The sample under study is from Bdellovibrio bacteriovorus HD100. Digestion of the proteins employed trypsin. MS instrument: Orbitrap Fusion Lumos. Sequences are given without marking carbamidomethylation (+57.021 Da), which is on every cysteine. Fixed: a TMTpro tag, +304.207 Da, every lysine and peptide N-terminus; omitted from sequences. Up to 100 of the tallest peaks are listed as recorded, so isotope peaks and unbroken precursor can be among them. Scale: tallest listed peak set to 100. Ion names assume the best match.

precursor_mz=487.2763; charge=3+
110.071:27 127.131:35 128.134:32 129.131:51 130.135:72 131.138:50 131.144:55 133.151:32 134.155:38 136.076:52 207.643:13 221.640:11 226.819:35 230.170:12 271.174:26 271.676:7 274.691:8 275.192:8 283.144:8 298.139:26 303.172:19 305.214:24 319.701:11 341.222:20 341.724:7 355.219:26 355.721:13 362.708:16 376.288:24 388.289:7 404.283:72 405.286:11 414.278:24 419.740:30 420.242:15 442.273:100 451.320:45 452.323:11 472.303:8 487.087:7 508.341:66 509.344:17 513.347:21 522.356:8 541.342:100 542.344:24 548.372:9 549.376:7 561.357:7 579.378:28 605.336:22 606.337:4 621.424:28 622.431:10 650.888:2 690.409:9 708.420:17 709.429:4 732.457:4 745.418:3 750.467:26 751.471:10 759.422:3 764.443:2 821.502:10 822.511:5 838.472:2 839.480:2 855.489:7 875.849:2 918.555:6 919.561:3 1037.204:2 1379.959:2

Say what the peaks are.
110.071 -> immonium H, 127.131 -> reporter ion, 128.134 -> reporter ion, 129.131 -> reporter ion, 130.135 -> reporter ion, 131.138 -> reporter ion, 131.144 -> reporter ion, 133.151 -> reporter ion, 134.155 -> reporter ion, 136.076 -> immonium Y, 221.640 -> b1++, 303.172 -> b2++, 305.214 -> intact tag, 414.278 -> a1, 442.273 -> b1, 451.320 -> y1, 452.323 -> y1 13C, 522.356 -> y2, 579.378 -> y3, 605.336 -> b2, 606.337 -> b2 13C, 690.409 -> y4-H2O, 708.420 -> y4, 855.489 -> y5

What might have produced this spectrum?
HYFEGAK
Certainty: 99%
Alternative assignments: none
Likely also present: VHPAELGK, charge 3, m/z 486.97; its peaks: 508.341 -> y2, 541.342 -> b2, 621.424 -> y3, 709.429 -> b4, 750.467 -> y4, 821.502 -> y5, 838.472 -> b5, 918.555 -> y6